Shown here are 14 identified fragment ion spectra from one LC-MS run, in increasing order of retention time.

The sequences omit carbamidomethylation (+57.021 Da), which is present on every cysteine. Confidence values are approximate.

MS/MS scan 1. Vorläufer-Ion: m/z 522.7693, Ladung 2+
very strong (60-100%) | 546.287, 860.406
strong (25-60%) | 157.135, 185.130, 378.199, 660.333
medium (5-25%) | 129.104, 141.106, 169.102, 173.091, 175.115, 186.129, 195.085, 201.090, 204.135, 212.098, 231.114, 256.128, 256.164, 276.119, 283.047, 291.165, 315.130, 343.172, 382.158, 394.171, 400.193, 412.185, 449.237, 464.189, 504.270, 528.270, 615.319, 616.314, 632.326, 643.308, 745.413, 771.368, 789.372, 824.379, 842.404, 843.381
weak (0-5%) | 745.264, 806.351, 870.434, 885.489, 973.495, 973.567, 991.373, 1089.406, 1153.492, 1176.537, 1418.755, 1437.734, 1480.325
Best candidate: ALAENPASSGK (prob. 0.99)
Matched peaks: 546.287 is y6, 860.406 is y9, 378.199 is y4, 157.135 is a2, 660.333 is y7, 185.130 is b2, 291.165 is y3, 789.372 is y8, 256.128 is internal PAS, 315.130 is internal AEN, 449.237 is y5, 842.404 is y9-H2O, 256.164 is b3, 771.368 is y8-H2O, 824.379 is b9-NH3, 412.185 is internal AENP, 204.135 is y2, 528.270 is y6-H2O, 643.308 is y7-NH3, 843.381 is y9-NH3, 973.495 is y10

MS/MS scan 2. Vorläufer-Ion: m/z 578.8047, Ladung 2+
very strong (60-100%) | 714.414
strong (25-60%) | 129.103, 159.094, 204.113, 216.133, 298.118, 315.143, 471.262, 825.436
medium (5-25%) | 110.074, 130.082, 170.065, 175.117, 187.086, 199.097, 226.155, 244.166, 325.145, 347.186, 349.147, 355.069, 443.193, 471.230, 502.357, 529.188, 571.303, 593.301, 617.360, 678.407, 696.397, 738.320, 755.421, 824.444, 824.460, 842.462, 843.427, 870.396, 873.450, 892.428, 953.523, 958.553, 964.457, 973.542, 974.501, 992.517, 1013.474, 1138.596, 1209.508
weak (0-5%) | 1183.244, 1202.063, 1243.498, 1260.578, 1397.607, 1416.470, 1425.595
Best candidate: WQQPGTSKPK (prob. 0.90)
Matched peaks: 714.414 is y7, 159.094 is imm. W, 129.103 is y1-H2O, 298.118 is b2-NH3, 825.436 is y8-NH3, 216.133 is internal SK, 315.143 is b2, 244.166 is y2, 824.460 is y8-H2O, 226.155 is y2-H2O, 617.360 is y6, 842.462 is y8, 953.523 is y9-NH3, 696.397 is y7-H2O

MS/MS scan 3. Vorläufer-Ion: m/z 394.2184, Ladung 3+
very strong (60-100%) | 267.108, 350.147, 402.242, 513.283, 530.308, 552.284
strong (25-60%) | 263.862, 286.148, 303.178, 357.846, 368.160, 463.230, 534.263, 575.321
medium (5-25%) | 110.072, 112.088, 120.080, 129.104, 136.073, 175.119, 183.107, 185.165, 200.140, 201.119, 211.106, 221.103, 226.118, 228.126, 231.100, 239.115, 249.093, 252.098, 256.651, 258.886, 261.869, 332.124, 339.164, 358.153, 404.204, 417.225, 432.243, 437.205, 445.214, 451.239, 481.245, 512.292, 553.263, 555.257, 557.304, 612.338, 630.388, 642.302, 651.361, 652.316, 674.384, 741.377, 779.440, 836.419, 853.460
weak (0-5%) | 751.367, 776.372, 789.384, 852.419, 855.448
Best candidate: EHTLAVQVQR (prob. 0.99)
Matched peaks: 402.242 is y3, 267.108 is b2, 530.308 is y4, 350.147 is b3-H2O, 513.283 is y4-NH3, 552.284 is b5, 303.178 is y2, 534.263 is b5-H2O, 463.230 is b4-H2O, 286.148 is y2-NH3, 368.160 is b3, 175.119 is y1, 110.072 is imm. H, 239.115 is a2, 112.088 is imm. R-NH3, 481.245 is b4, 512.292 is y4-H2O, 612.338 is y5-NH3

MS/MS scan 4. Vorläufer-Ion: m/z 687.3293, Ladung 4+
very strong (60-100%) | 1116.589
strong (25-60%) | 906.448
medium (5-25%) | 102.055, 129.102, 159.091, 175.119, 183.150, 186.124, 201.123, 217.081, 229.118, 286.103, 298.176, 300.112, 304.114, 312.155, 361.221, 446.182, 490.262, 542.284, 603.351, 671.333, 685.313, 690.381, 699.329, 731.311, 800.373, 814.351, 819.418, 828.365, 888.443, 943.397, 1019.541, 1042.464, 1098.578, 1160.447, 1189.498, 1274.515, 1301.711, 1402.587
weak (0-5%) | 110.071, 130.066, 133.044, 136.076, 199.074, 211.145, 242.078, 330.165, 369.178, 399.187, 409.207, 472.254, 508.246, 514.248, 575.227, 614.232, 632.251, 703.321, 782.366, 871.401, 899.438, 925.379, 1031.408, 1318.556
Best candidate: VEECRGPVDCGWGKPISESLESVR (prob. 0.99)
Matched peaks: 1116.589 is y10, 906.448 is y8, 690.381 is y6, 201.123 is a2, 490.262 is y4, 361.221 is y3, 159.091 is imm. W, 1019.541 is y9, 183.150 is internal PI-CO, 186.124 is internal GK, 1042.464 is b9, 819.418 is y7, 1098.578 is y10-H2O, 603.351 is y5, 229.118 is b2, 1301.711 is y12, 312.155 is internal PVD, 731.311 is b6, 800.373 is a7, 304.114 is internal SES, 175.119 is y1, 217.081 is internal SE, 286.103 is internal SES-H2O, 828.365 is b7, 446.182 is internal ECR, 888.443 is y8-H2O, 298.176 is internal PIS, 102.055 is imm. E, 211.145 is internal PI, 575.227 is internal EECR, 703.321 is a6, 514.248 is internal PISES, 199.074 is internal SE-H2O, 133.044 is imm. C(cam), 330.165 is a3, 369.178 is internal GPVD, 472.254 is y4-H2O

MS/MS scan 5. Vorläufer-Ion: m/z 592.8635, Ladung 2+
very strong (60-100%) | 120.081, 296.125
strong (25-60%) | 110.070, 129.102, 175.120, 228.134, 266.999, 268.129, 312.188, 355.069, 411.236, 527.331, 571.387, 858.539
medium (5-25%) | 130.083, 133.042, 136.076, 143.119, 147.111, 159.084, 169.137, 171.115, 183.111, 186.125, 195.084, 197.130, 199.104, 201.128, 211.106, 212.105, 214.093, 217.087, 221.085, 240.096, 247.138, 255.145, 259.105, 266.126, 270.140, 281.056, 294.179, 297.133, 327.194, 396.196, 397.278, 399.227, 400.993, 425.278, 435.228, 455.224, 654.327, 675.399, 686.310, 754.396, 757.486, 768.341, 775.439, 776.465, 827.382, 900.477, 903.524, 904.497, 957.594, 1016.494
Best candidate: LNVTSVPTLLK (prob. 0.90)
Matched peaks: 571.387 is y5, 228.134 is b2, 858.539 is y8, 129.102 is y1-H2O, 147.111 is y1, 757.486 is y7, 957.594 is y9, 211.106 is b2-NH3

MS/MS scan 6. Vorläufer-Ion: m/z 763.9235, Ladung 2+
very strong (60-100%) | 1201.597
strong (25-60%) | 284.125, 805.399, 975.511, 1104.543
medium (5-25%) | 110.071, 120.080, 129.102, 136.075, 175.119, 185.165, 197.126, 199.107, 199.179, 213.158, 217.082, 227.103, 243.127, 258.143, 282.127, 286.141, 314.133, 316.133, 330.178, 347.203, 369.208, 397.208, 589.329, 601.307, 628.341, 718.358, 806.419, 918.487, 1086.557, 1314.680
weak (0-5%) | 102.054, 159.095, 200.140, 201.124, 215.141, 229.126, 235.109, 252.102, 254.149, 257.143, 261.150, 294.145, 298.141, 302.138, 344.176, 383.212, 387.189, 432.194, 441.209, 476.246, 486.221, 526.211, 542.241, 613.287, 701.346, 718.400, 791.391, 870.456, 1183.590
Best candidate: LVIPEGISELETAR (prob. 0.99)
Matched peaks: 1201.597 is y11, 975.511 is y9, 805.399 is y7, 284.125 is internal PEG, 1104.543 is y10, 213.158 is b2, 185.165 is a2, 227.103 is internal PE, 199.107 is internal PE-CO, 589.329 is y5, 601.307 is y11²⁺, 918.487 is y8, 175.119 is y1, 258.143 is internal GIS, 1314.680 is y12, 397.208 is internal IPEG, 217.082 is internal SE, 347.203 is y3, 1086.557 is y10-H2O, 330.178 is y3-NH3, 102.054 is imm. E, 201.124 is internal IS, 229.126 is y2-NH3, 476.246 is y4, 1183.590 is y11-H2O, 387.189 is internal EGIS, 701.346 is y6-NH3

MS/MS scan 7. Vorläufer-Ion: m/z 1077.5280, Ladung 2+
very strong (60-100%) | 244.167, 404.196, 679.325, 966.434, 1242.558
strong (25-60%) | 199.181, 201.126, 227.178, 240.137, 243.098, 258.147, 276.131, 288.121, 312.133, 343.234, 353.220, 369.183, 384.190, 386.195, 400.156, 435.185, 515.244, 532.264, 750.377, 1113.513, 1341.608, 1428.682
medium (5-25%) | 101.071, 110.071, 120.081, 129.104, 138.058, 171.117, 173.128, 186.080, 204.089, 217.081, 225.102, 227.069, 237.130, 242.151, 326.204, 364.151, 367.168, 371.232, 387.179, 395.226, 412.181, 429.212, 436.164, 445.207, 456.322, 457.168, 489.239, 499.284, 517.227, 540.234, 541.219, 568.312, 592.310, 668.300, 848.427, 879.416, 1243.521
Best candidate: IIGSLQNSVEFSEAFQCPK (prob. 0.99)
Matched peaks: 404.196 is y3, 244.167 is y2, 679.325 is y5, 1242.558 is y10, 966.434 is y8, 258.147 is internal IGS, 227.178 is b2, 240.137 is internal IGS-H2O, 1113.513 is y9, 199.181 is a2, 750.377 is y6, 532.264 is y4, 1341.608 is y11, 288.121 is internal SEA, 1428.682 is y12, 343.234 is a4, 353.220 is b4-H2O, 371.232 is b4, 387.179 is y3-NH3, 364.151 is internal EFS, 429.212 is internal QNSV, 879.416 is y7, 120.081 is imm. F, 101.071 is imm. Q, 129.104 is y1-H2O

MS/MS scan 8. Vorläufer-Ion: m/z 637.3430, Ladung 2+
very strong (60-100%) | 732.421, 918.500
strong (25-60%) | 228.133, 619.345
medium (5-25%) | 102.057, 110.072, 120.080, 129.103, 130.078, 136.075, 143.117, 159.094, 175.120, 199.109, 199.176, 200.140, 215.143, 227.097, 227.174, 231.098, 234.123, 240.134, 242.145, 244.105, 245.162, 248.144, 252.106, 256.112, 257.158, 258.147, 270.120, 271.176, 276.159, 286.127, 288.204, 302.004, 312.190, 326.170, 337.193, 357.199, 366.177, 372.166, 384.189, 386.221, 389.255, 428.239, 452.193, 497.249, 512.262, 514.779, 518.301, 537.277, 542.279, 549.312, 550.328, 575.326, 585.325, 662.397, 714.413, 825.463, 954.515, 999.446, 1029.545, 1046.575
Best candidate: GGLQWLTETLR (prob. 0.90)
Matched peaks: 918.500 is y7, 732.421 is y6, 619.345 is y5, 228.133 is b3, 1046.575 is y8, 389.255 is y3, 1029.545 is y8-NH3, 271.176 is y2-NH3, 175.120 is y1, 514.779 is y8-H2O²⁺, 542.279 is b5, 231.098 is internal TE, 288.204 is y2, 714.413 is y6-H2O, 159.094 is imm. W, 518.301 is y4, 200.140 is a3, 102.057 is imm. E

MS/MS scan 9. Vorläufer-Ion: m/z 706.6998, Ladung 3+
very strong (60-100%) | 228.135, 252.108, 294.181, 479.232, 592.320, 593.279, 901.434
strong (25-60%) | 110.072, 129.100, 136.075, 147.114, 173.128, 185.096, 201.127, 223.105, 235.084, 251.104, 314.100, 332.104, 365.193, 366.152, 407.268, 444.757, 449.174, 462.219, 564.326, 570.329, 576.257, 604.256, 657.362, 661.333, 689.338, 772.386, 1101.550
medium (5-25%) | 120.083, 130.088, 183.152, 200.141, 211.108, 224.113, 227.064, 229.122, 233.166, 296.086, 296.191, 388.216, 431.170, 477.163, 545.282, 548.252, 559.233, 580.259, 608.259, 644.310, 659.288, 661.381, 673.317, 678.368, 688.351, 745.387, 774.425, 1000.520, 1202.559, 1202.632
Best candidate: INLNHNPLTTVEDSYLFK (prob. 0.99)
Matched peaks: 593.279 is y10-NH3²⁺, 901.434 is y7, 252.108 is internal NH, 294.181 is y2, 592.320 is b5, 228.135 is b2, 772.386 is y6, 689.338 is b6-NH3, 366.152 is internal NHN, 657.362 is y5, 1101.550 is y9, 564.326 is a5, 110.072 is imm. H, 407.268 is y3, 136.075 is imm. Y, 251.104 is internal SY, 365.193 is internal LNH, 570.329 is y4, 147.114 is y1, 200.141 is a2, 1000.520 is b9-NH3, 211.108 is b2-NH3, 224.113 is internal NH-CO, 688.351 is b6-H2O, 120.083 is imm. F, 130.088 is y1-NH3

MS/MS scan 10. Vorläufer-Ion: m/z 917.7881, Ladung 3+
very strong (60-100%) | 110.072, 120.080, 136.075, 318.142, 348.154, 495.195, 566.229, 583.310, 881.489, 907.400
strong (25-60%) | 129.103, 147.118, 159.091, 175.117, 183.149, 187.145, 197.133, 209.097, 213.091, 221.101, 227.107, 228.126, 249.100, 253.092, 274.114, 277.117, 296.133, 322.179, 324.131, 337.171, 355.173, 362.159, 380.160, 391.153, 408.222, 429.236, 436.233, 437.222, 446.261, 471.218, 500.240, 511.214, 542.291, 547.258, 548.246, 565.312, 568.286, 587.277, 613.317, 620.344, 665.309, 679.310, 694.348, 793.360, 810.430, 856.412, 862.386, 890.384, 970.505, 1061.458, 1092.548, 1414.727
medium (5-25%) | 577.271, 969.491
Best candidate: NQHDALGGNPGYISEGFLAVQHALDK (prob. 0.90)
Matched peaks: 136.075 is imm. Y, 907.400 is b9, 120.080 is imm. F, 495.195 is b4, 110.072 is imm. H, 583.310 is y5, 566.229 is b5, 881.489 is y8, 318.142 is internal PGY, 324.131 is internal HDA, 793.360 is b8, 679.310 is b6, 1061.458 is b11, 694.348 is y6-NH3, 362.159 is b3-H2O, 890.384 is b9-NH3, 429.236 is y4-NH3, 1414.727 is y13, 129.103 is y1-H2O, 380.160 is b3, 446.261 is y4, 565.312 is y5-H2O

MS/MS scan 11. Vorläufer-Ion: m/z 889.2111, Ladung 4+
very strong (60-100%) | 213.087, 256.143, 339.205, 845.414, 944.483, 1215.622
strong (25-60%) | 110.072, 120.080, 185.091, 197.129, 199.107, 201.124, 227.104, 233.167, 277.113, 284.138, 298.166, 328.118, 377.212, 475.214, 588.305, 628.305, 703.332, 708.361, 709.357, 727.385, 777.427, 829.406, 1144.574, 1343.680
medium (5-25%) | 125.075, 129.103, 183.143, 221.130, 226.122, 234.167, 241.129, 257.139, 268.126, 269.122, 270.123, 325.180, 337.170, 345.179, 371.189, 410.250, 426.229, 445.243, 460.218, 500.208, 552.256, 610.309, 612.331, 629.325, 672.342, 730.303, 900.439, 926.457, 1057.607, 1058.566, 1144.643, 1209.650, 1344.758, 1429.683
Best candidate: FLPWTDKVPTFELDPDVPLQASLVHTTETTR (prob. 0.90)
Matched peaks: 845.414 is y7, 1215.622 is y11, 944.483 is y8, 1343.680 is y12, 708.361 is y6, 120.080 is imm. F, 628.305 is internal PWTDK, 1144.574 is y10, 475.214 is internal PTFE, 777.427 is y14²⁺, 233.167 is a2, 377.212 is y3, 110.072 is imm. H, 500.208 is internal PWTD, 445.243 is internal VPTF, 926.457 is y8-H2O, 672.342 is y12²⁺

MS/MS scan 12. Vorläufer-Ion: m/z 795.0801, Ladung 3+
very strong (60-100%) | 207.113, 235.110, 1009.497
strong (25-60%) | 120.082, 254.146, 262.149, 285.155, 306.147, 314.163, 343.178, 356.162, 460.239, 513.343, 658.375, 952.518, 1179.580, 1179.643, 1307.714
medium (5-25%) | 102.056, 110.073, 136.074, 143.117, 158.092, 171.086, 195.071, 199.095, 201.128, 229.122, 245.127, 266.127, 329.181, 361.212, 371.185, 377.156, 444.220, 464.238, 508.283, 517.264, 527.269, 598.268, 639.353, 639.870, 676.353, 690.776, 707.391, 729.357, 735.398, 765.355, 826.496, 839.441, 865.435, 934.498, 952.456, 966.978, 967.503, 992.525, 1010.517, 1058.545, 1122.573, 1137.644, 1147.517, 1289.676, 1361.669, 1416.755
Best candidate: SFAVGTLAESIQGLGSASAQFVSR (prob. 0.90)
Matched peaks: 1009.497 is y10, 235.110 is b2, 207.113 is a2, 306.147 is b3, 120.082 is imm. F, 262.149 is y2, 1179.580 is y12, 361.212 is y3, 865.435 is y8, 158.092 is y1-NH3, 245.127 is y2-NH3, 444.220 is b5-H2O, 676.353 is b7, 1058.545 is b11-H2O, 707.391 is y6, 329.181 is internal SIQ, 508.283 is y4, 102.056 is imm. E, 1289.676 is y13-H2O, 1122.573 is y11

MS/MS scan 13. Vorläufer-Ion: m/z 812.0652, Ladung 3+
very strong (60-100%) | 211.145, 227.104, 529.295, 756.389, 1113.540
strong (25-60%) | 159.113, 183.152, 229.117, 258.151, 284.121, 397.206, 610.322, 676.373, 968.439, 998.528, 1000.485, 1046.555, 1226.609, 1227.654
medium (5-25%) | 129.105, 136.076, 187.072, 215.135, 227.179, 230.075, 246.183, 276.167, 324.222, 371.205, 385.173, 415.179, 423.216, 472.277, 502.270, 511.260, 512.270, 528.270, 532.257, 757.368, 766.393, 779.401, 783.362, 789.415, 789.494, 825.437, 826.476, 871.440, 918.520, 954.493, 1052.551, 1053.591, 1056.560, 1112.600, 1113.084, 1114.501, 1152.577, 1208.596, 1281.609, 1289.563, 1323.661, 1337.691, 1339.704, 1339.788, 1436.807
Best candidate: DAIDYDKFYASVQELFGPEVK (prob. 0.90)
Matched peaks: 529.295 is y5, 676.373 is y6, 1046.555 is y9, 968.439 is b8, 415.179 is b4, 136.076 is imm. Y, 246.183 is y2, 472.277 is y4, 187.072 is b2, 512.270 is y5-NH3, 1289.563 is b11

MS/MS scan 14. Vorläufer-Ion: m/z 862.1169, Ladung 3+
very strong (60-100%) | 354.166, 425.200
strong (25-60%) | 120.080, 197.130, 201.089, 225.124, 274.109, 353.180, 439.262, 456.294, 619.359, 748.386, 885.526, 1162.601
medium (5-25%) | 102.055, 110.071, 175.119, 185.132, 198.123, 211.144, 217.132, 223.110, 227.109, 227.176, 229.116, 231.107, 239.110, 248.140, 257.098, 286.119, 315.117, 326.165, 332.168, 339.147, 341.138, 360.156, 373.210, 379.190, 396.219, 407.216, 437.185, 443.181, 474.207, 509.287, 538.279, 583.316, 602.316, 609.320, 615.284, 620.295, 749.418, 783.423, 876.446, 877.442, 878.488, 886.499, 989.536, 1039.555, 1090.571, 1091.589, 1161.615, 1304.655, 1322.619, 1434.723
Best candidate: [Gln->pyro-Glu]-QLEALAQQIATLCATLQEYPAIR (prob. 0.99)
Matched peaks: 354.166 is b3, 425.200 is b4, 748.386 is y6, 619.359 is y5, 439.262 is y4-NH3, 197.130 is a2, 225.124 is b2, 456.294 is y4, 326.165 is a3, 609.320 is b6, 175.119 is y1, 989.536 is y8, 102.055 is imm. E, 538.279 is b5, 602.316 is y5-NH3, 876.446 is y7, 1090.571 is y9, 1161.615 is y10, 1304.655 is y11-NH3, 1434.723 is y12

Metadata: The sample material stems from Oryctolagus cuniculus cuniculus. Recorded for this sample: strain: paternal line R; material: spermatozoa. The proteins were cleaved with trypsin. Recorded on TripleTOF 5600.